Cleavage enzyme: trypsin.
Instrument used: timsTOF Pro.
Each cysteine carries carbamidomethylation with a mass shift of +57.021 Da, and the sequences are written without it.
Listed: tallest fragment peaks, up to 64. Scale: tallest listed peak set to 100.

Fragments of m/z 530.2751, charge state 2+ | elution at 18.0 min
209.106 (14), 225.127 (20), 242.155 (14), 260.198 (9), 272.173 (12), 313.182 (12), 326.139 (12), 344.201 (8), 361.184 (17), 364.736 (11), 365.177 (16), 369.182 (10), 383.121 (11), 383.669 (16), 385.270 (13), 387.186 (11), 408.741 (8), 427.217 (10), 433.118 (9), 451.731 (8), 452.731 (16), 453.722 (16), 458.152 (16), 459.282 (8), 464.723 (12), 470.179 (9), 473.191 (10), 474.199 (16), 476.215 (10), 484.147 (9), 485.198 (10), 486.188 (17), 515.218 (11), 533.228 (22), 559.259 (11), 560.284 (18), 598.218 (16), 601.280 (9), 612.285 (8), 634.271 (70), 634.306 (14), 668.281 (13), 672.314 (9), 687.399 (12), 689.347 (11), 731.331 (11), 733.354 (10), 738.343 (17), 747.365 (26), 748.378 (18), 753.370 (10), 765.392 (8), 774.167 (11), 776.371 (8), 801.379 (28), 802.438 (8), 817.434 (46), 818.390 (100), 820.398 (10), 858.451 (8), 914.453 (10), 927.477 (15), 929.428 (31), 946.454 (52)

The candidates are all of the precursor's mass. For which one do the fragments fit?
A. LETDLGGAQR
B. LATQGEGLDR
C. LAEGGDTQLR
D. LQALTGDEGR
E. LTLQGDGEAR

D, LQALTGDEGR.

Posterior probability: 0.99
Marked peaks: b2-NH3 = 225.127 | b3 = 313.182 | y3 = 361.184 | y7-H2O++ = 365.177 | internal LTGD = 387.186 | y9-H2O++ = 464.723 | y4 = 476.215 | y5-H2O = 515.218 | y5 = 533.228 | y6 = 634.271 | y7 = 747.365 | y8-NH3 = 801.379 | y8 = 818.390 | y9-NH3 = 929.428 | y9 = 946.454